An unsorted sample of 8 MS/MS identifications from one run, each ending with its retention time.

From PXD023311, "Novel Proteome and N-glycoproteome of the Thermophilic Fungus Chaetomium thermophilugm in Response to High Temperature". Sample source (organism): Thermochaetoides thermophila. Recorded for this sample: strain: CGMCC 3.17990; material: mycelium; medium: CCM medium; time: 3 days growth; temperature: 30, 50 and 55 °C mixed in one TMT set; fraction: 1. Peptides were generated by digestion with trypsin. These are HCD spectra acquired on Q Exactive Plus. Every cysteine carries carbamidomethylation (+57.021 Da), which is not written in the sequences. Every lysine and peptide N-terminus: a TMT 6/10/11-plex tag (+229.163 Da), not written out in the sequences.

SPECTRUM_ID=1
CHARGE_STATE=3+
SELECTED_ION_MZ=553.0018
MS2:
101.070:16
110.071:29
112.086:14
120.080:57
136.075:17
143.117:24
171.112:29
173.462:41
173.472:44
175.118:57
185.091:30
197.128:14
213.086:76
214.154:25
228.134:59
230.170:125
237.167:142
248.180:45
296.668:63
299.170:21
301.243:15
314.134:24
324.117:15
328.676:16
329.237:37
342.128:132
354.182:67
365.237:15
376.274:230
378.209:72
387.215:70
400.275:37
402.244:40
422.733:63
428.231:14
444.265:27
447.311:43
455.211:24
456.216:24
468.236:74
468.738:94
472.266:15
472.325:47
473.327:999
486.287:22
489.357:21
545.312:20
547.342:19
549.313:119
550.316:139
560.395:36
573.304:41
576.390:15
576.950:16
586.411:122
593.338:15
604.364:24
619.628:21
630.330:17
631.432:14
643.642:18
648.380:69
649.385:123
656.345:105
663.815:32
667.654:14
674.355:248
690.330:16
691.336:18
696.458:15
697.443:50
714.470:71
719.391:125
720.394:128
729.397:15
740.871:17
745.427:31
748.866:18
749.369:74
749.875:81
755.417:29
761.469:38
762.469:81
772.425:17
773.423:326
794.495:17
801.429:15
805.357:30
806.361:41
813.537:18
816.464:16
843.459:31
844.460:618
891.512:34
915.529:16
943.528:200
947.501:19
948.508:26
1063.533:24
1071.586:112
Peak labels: y1 (376.274), y2 (473.327), y2(2+) (237.167), y3 (586.411), y4 (714.470), y5 (813.537), b1 (329.237), b2 (444.265), b3 (573.304), b4 (674.355), b5 (773.423), b6 (844.460), b7 (943.528), b8 (1071.586), y4-H2O (696.458), y4-NH3 (697.443), b4-H2O (656.345), b5-H2O (755.417), a1 (301.243), a3 (545.312), a5 (745.427), a6 (816.464), a7 (915.529), int(VA-CO) (143.117), int(VA) (171.112), int(VQ) (228.134), int(AVQ) (299.170), imm(Q) (101.070), intact tag (230.170)
Match: VDETVAVQLPK (confidence 0.99)
RT (min): 23.2

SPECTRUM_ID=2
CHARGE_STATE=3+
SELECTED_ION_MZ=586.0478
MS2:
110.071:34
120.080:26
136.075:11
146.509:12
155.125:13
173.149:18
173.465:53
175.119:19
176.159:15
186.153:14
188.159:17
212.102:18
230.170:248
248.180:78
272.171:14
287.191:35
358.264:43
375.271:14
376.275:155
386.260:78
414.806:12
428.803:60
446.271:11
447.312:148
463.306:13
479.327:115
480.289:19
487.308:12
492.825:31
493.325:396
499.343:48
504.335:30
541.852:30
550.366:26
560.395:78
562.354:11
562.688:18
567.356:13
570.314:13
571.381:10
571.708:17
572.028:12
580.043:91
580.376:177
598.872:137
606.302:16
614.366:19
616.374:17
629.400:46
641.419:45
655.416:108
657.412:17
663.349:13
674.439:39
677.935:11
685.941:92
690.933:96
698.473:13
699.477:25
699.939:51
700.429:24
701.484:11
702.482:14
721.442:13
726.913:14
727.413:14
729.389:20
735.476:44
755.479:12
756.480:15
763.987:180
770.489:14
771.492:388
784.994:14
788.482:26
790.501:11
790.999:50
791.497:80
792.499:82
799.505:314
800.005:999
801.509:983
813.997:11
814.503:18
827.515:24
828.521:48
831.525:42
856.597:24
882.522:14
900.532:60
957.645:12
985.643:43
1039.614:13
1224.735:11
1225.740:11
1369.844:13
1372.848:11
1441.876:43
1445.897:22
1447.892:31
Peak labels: y1 (376.275), y2 (447.312), y3 (560.395), y4 (674.439), y5 (771.492), y6 (900.532), y7(2+) (629.400), y8(2+) (685.941), y9(2+) (735.476), b1 (287.191), b2 (386.260), b3 (499.343), b4 (856.597), b4(2+) (428.803), b5 (985.643), b5(2+) (493.325), b6(2+) (541.852), b7(2+) (598.872), b8(2+) (655.416), b9(2+) (690.933), y4-NH3 (657.412), y6-H2O (882.522), a2 (358.264), a5 (957.645), parent-H2O(3+) (580.043), parent-NH3(3+) (580.376), intact tag (230.170)
Match: GVLKEPNLAK (confidence 0.99)
RT (min): 17.7

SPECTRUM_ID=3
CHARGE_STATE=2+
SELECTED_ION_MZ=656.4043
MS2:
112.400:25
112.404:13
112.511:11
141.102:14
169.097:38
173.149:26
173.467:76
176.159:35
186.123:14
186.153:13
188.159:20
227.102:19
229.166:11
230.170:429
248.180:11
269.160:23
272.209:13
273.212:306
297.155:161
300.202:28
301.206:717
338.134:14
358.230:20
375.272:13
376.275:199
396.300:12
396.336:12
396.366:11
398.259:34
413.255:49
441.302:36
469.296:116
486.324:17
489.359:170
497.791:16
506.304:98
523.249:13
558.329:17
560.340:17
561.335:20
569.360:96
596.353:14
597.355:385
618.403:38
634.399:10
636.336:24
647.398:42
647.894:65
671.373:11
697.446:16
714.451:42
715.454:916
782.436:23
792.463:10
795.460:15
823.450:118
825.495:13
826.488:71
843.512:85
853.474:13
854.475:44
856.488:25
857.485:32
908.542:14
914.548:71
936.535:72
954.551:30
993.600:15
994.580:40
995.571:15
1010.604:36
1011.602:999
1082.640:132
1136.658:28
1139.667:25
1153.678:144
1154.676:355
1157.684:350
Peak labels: y1 (376.275), y2 (489.359), y3 (618.403), y4 (715.454), y4(2+) (358.230), y5 (843.512), y6 (914.548), y7 (1011.602), y7(2+) (506.304), b1 (301.206), b2 (398.259), b3 (469.296), b4 (597.355), b6 (823.450), b7 (936.535), y4-H2O (697.446), y5-H2O (825.495), y5-NH3 (826.488), y5-H2O(2+) (413.255), y7-H2O (993.600), y7-NH3 (994.580), y7-NH3(2+) (497.791), a1 (273.212), a3 (441.302), a4 (569.360), a6 (795.460), a7 (908.542), parent-H2O(2+) (647.398), parent-NH3(2+) (647.894), int(PA-CO) (141.102), int(PA) (169.097), int(PE) (227.102), int(PAQ) (297.155), int(PAQPE) (523.249), int(PAQPEL) (636.336), intact tag (230.170)
Match: APAQPELK (confidence 0.99)
RT (min): 14.5

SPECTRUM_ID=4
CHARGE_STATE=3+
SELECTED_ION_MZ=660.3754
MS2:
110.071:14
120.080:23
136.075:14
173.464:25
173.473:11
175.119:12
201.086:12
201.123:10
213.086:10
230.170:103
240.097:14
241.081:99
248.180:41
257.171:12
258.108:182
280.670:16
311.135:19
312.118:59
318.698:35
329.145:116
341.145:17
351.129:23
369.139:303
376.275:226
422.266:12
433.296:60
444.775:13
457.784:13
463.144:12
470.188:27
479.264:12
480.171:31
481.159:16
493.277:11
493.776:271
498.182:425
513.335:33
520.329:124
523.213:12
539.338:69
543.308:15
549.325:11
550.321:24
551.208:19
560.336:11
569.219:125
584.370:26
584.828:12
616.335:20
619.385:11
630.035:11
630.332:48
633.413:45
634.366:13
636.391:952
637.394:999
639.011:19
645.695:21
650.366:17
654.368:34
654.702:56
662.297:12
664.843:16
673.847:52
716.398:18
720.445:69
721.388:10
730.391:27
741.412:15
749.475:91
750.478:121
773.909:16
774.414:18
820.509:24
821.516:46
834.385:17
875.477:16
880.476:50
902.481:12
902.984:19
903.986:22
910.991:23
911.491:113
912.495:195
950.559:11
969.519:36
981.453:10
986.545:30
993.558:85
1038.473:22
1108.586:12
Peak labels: y1 (376.275), y2 (433.296), y3 (520.329), y4 (633.413), y5 (720.445), y6 (880.476), y7 (993.558), y8 (1108.586), b3 (560.336), b3(2+) (280.670), b7 (986.545), b7(2+) (493.776), b8(2+) (550.321), b9(2+) (630.332), b10(2+) (673.847), b11(2+) (730.391), b12(2+) (773.909), b3-NH3 (543.308), b5-NH3 (741.412), b7-NH3 (969.519), b10-H2O(2+) (664.843), b11-H2O(2+) (721.388), parent-H2O(3+) (654.368), intact tag (230.170), parent-H2O(3+)+i (654.702), b12(2+)+i (774.414)
Match: SSRPTIDICSLSGK (confidence 0.90)
RT (min): 20.3

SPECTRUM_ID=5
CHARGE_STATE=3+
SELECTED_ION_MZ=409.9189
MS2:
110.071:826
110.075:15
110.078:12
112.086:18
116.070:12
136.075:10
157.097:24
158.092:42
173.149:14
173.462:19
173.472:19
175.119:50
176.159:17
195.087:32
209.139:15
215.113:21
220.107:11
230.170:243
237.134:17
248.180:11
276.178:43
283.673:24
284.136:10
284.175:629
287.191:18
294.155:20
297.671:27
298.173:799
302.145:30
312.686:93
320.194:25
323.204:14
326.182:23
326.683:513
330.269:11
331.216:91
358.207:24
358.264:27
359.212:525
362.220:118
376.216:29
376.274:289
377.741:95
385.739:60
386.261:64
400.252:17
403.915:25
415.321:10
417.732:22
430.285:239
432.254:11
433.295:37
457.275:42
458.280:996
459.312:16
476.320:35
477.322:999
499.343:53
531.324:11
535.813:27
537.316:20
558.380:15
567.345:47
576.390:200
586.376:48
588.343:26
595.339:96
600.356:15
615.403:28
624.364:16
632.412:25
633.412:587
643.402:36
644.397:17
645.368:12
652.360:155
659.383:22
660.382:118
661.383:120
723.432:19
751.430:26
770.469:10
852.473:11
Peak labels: y1 (376.274), y2 (477.322), y3 (576.390), y4 (633.412), y5 (770.469), y5(2+) (385.739), b1 (359.212), b2 (458.280), b3 (595.339), b3(2+) (298.173), b4 (652.360), b4(2+) (326.683), b5 (751.430), b5(2+) (376.216), b6 (852.473), y1-H2O (358.264), y2-H2O (459.312), y3-H2O (558.380), y4-H2O (615.403), b6-H2O(2+) (417.732), a1 (331.216), a2 (430.285), a3 (567.345), a4 (624.364), a5 (723.432), parent-H2O(3+) (403.915), int(GV) (157.097), int(HG) (195.087), int(VH-CO) (209.139), int(VH) (237.134), int(VHG) (294.155), imm(H) (110.071), intact tag (230.170)
Match: EVHGVTK (confidence 0.99)
RT (min): 9.2

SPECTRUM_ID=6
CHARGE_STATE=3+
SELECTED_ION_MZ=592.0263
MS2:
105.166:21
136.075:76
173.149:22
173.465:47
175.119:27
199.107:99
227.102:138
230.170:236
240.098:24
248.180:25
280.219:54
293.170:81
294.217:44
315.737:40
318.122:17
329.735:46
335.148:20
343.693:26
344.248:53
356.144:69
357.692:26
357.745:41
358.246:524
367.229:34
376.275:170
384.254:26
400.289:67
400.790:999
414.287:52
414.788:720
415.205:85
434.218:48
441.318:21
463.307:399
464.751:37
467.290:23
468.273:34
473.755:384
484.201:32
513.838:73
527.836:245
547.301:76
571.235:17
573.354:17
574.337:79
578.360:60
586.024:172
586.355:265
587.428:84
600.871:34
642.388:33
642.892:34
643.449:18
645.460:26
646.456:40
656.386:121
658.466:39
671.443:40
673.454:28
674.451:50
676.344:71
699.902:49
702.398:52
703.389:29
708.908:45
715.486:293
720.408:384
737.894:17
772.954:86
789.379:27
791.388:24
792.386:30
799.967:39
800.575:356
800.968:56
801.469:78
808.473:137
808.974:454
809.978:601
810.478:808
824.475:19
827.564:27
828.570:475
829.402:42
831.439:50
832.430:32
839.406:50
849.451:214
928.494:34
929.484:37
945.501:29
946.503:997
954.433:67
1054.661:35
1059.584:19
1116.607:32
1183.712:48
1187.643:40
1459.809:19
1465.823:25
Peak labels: y1 (376.275), y2 (463.307), y4 (720.408), y5 (849.451), y6 (946.503), y6(2+) (473.755), y7 (1059.584), y8 (1116.607), y9 (1187.643), b1 (587.428), b1(2+) (294.217), b2 (658.466), b2(2+) (329.735), b3 (715.486), b3(2+) (358.246), b4 (828.570), b4(2+) (414.788), b6 (1054.661), b6(2+) (527.836), b7 (1183.712), b8(2+) (656.386), b9(2+) (699.902), y3-H2O (573.354), y3-NH3 (574.337), y4-H2O (702.398), y5-H2O (831.439), y5-NH3 (832.430), y6-H2O (928.494), y6-NH3 (929.484), y6-H2O(2+) (464.751), a4 (800.575), parent-H2O(3+) (586.024), parent-NH3(3+) (586.355), int(PE-CO) (199.107), int(PE) (227.102), int(PEE) (356.144), int(PEEQ) (484.201), int(PEEQS) (571.235), intact tag (230.170)
Match: KAGIPEEQSK (confidence 0.99)
RT (min): 11.9

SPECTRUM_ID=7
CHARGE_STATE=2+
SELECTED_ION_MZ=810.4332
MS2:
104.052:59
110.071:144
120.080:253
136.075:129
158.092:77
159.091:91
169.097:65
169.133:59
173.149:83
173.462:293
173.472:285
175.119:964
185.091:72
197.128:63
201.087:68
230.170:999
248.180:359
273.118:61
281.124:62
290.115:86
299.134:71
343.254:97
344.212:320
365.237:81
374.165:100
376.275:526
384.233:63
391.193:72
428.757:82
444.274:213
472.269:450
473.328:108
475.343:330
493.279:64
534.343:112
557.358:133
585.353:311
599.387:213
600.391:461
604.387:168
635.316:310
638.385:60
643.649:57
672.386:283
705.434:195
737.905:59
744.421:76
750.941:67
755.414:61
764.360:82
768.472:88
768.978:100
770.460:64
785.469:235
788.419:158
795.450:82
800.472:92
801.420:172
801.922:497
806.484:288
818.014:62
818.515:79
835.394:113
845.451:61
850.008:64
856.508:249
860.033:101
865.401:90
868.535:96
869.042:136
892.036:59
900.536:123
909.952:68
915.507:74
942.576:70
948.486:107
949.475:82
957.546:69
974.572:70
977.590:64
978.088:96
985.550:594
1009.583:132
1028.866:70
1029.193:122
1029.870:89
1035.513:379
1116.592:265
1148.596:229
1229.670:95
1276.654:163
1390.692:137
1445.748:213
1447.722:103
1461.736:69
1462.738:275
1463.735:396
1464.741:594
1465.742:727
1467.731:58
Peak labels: y1 (175.119), y3 (391.193), y5 (635.316), y6 (764.360), y7 (835.394), y8 (948.486), y9 (1035.513), y10 (1148.596), y11 (1276.654), b1 (344.212), b2 (472.269), b3 (585.353), b4 (672.386), b5 (785.469), b6 (856.508), b7 (985.550), b8 (1116.592), b9 (1229.670), b11 (1445.748), y1-NH3 (158.092), y2-NH3 (273.118), y3-NH3 (374.165), a2 (444.274), a3 (557.358), parent-H2O(2+) (801.420), parent-NH3(2+) (801.922), imm(M) (104.052), intact tag (230.170)
Match: NQISLAEMITDR (confidence 0.99)
RT (min): 28.6

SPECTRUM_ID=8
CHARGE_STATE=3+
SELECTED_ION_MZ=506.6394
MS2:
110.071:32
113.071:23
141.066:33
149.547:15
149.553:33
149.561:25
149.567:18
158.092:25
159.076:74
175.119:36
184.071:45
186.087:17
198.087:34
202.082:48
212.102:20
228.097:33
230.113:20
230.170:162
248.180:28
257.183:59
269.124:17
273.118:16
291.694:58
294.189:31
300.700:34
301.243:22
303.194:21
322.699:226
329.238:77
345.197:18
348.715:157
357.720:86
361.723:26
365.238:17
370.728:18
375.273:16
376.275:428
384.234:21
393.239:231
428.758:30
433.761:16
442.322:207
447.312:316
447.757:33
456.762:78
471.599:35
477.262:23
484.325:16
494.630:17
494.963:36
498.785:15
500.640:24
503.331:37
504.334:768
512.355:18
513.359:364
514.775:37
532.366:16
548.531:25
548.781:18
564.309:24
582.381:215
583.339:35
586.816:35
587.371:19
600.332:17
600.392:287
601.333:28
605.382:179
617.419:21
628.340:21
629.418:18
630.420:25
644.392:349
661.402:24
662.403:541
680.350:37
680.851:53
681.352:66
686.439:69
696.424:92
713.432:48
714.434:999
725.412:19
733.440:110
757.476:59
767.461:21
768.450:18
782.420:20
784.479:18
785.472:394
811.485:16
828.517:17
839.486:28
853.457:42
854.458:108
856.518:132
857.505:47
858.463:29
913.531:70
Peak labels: y1 (376.275), y2 (447.312), y3 (504.334), y4 (605.382), y4(2+) (303.194), y5 (662.403), y6 (733.440), b1 (329.238), b2 (442.322), b3 (513.359), b4 (600.392), b5 (714.434), b6 (785.472), b8 (913.531), y4-H2O (587.371), y4-H2O(2+) (294.189), y5-H2O (644.392), y5-H2O(2+) (322.699), b4-H2O (582.381), b5-H2O (696.424), b6-H2O (767.461), b6-NH3 (768.450), b7-NH3 (839.486), a1 (301.243), a5 (686.439), a6 (757.476), parent-H2O(3+) (500.640), int(AS-H2O) (141.066), int(NA-CO) (158.092), int(AS) (159.076), int(SN-H2O) (184.071), int(NA) (186.087), int(SN) (202.082), int(AGT-H2O) (212.102), int(AGT) (230.113), int(ASN) (273.118), intact tag (230.170)
Match: VLASNAAGTGAK (confidence 0.99)
RT (min): 14.4